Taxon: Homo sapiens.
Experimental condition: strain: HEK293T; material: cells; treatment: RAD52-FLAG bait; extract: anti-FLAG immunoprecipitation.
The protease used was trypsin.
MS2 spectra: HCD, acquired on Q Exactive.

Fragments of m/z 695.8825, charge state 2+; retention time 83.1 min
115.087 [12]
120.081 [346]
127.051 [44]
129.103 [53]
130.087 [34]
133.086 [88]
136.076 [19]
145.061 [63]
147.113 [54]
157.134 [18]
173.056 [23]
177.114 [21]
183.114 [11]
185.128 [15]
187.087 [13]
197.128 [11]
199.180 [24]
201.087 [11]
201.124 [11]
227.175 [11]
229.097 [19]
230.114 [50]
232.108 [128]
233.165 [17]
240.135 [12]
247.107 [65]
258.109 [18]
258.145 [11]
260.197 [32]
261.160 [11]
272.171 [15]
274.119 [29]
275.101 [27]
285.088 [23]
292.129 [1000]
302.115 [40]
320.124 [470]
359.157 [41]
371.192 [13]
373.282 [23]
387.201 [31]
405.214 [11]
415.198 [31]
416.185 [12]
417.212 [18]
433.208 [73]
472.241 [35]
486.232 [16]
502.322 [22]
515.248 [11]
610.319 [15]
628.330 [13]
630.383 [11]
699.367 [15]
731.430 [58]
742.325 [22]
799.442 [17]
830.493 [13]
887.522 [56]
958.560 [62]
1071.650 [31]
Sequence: [Carbamidomethyl]-DFLAGVTQELIK
Estimated probability: 0.70
Runners-up: D[Carbamidomethyl]FLAGVTQELIK (prob. 0.20)
Too few site-determining ions to place the modification firmly.
Organism: Homo sapiens | Measured neutral mass: 1389.750 Da
Peak assignments (top candidate): 120.08 (Imm-F), 129.10 (y1-H2O), 130.09 (y1-NH3), 145.06 (a1), 147.11 (y1), 157.13 (internal LA-CO), 173.06 (b1), 183.11 (internal VT-H2O), 185.13 (internal LA), 199.18 (internal LI-CO), 201.12 (internal VT), 227.18 (internal LI), 230.11 (internal TQ), 233.17 (internal FL-CO), 240.14 (internal GVT-H2O), 258.11 (internal QE), 258.15 (internal GVT), 260.20 (y2), 261.16 (internal FL), 292.13 (a2), 302.12 (b2-H2O), 320.12 (b2), 359.16 (internal TQE), 371.19 (internal QEL), 373.28 (y3), 405.21 (a3), 415.20 (b3-H2O), 433.21 (b3), 472.24 (internal TQEL), 486.23 (b4-H2O), 502.32 (y4), 630.38 (y5), 731.43 (y6), 830.49 (y7), 887.52 (y8), 958.56 (y9), 1071.65 (y10)